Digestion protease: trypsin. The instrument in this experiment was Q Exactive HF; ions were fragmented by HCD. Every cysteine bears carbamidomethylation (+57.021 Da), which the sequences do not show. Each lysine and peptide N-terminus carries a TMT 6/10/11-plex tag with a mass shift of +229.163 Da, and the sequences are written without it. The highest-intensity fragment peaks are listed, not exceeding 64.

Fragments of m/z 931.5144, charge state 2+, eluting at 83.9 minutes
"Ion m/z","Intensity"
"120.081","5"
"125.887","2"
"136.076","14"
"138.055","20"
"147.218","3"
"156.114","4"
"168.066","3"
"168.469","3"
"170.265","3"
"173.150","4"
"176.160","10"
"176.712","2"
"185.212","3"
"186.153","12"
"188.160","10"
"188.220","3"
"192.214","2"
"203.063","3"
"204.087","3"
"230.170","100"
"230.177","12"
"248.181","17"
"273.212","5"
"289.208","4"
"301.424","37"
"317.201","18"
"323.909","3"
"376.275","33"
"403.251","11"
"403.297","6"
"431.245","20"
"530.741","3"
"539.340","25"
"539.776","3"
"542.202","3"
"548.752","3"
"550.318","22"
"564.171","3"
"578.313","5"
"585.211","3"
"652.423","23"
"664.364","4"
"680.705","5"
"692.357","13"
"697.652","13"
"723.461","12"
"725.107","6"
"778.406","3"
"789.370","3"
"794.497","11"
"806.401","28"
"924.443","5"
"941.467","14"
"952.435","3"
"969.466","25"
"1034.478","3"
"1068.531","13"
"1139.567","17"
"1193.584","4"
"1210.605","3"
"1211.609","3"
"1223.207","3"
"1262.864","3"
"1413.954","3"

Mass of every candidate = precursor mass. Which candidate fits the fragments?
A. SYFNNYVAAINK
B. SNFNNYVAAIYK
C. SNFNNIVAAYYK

(B)

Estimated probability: 99%
What each peak is: 376.275 [y1] | 539.340 [y2] | 652.423 [y3] | 723.461 [y4] | 794.497 [y5] | 317.201 [b1] | 431.245 [b2] | 578.313 [b3] | 692.357 [b4] | 806.401 [b5] | 969.466 [b6] | 1068.531 [b7] | 1139.567 [b8] | 1210.605 [b9] | 789.370 [b5-NH3] | 952.435 [b6-NH3] | 1193.584 [b9-NH3] | 289.208 [a1] | 403.251 [a2] | 550.318 [a3] | 664.364 [a4] | 778.406 [a5] | 941.467 [a6] | 120.081 [immonium F] | 136.076 [immonium Y] | 230.170 [intact tag] | 1211.609 [b9+i]